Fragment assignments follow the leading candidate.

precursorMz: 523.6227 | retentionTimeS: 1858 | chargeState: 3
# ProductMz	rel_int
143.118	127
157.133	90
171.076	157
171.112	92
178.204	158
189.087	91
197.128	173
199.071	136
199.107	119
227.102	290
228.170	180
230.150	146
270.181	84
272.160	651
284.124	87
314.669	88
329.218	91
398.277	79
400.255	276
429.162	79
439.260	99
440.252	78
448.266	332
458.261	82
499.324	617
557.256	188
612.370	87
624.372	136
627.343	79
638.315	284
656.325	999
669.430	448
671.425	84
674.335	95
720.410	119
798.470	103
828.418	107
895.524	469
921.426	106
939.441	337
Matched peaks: 656.325 is b6-H2O, 272.160 is y3, 499.324 is y5, 895.524 is y9, 669.430 is y7, 939.441 is b9-H2O, 448.266 is y9^2+, 227.102 is PE internal, 400.255 is y4, 557.256 is b5-H2O, 228.170 is KV internal, 197.128 is VP internal, 230.150 is TK internal, 624.372 is PEGIVK internal, 199.071 is b2-H2O, 143.118 is GI-CO internal, 199.107 is PE-CO internal, 720.410 is y14^2+, 798.470 is y8, 439.260 is y9-H2O^2+, 674.335 is b6, 171.112 is GI internal, 189.087 is a2, 329.218 is TKV internal, 612.370 is y12^2+, 284.124 is PEG internal, 270.181 is GIV internal, 458.261 is ETKV internal, 429.162 is b4-H2O, 398.277 is GIVK internal
Candidates, best first:
#1 ESETKVPEGIVKPVG - 99%
Chemical formula: C69H117N17O24; Cleavages seen: 8 of 14; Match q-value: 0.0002; Source protein: Uncharacterized protein (LOC112287689, A0A7I4A3M9); Residues: 223-237; Neutral mass: 1567.846 Da

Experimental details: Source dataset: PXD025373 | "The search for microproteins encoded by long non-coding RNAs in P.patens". Source organism: Physcomitrium patens. Sample details: material: gametophore; extract: endogenous peptides. The peptides were measured without protease digestion. Mass spectrometer: Q Exactive HF. Fragmentation method: HCD.